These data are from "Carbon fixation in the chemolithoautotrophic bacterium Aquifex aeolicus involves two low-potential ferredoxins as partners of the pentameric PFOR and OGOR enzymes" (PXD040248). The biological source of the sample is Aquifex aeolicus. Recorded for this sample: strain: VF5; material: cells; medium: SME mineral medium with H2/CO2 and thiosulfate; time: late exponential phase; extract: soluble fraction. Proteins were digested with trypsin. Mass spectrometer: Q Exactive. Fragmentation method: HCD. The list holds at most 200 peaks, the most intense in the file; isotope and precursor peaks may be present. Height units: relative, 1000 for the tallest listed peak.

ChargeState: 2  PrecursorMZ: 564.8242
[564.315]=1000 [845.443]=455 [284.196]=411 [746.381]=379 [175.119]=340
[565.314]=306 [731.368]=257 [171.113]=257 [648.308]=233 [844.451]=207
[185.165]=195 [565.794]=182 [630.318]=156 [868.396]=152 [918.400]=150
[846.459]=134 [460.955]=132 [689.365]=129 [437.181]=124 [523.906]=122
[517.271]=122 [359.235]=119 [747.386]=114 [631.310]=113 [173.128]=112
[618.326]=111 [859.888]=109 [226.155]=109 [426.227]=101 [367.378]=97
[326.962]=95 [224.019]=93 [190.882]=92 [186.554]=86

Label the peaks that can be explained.
171.11 (b2); 175.12 (y1); 284.20 (b3); 517.27 (y5); 618.33 (y6); 689.37 (y7); 746.38 (y8); 747.39 (y8 M+1); 845.44 (y9)

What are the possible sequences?
VAIVGATGEVGR [99%]

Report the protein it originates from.
Aspartate-semialdehyde dehydrogenase (asd, O67716), residues 5 to 16.

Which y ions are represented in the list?
y1, y5, y6, y7, y8 and y9.

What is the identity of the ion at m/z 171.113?
The signal at m/z 171.113 corresponds to b2, namely the first 2 residues (VA), charge 1+.

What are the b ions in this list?
b2 and b3.